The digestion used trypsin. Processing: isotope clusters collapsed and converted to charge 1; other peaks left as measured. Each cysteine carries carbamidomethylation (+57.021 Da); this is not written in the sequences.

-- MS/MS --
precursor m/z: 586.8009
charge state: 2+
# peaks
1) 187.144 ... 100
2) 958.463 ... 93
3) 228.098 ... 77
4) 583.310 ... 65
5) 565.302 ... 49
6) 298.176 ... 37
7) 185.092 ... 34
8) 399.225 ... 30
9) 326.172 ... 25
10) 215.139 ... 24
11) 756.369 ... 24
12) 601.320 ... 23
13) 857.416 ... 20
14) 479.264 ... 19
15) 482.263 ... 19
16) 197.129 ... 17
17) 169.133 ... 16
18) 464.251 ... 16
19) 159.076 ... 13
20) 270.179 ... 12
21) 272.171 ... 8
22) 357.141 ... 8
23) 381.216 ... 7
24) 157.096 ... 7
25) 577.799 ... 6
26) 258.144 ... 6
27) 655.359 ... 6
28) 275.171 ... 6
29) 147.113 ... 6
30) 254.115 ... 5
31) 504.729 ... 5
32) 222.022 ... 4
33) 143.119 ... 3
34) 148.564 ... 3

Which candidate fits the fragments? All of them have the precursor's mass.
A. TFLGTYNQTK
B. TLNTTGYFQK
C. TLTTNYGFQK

The answer is C.

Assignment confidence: 0.99
Ion assignments: y1 147.11, a2 187.14, b2-H2O 197.13, b2 215.14, y2-NH3 258.14, y2 275.17, b3-H2O 298.18, b4-H2O 399.23, y4 479.26, precursor-H2O²⁺ 577.80, y6 756.37, y7 857.42, y8 958.46